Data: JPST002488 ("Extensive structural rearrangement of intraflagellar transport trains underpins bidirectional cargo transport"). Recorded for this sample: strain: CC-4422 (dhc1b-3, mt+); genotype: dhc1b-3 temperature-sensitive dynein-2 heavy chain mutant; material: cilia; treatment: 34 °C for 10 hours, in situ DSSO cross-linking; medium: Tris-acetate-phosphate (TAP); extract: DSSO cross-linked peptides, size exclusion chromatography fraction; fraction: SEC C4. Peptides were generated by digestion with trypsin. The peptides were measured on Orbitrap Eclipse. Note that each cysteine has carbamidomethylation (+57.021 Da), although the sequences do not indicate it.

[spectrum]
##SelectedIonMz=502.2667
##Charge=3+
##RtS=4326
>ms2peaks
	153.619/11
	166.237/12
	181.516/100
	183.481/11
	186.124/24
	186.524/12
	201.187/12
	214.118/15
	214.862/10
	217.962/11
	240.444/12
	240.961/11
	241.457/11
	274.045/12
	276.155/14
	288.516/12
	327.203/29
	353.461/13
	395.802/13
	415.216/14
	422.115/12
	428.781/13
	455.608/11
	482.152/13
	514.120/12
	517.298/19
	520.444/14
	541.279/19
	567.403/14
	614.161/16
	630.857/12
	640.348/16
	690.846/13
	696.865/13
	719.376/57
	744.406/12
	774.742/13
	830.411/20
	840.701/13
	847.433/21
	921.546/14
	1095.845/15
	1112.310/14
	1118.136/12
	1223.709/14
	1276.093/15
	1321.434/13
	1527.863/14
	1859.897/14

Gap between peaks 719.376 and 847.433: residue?
The distance between the peaks is 128.057, which fits the residue mass of glutamine (Q), 128.059.

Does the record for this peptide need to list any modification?
No modifications to list.

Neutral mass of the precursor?
Mass (neutral) 1503.778 Da, computed as (m/z − 1.00728) × 3.

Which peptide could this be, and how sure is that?
NVLMTVQAMLQEK (firm, 99%)

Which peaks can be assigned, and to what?
186.124 [a2], 214.118 [b2], 276.155 [y2], 327.203 [b3], 415.216 [y7-18^2], 517.298 [y4], 541.279 [b5-18], 640.348 [b6-18], 719.376 [y6], 830.411 [y7-17], 847.433 [y7]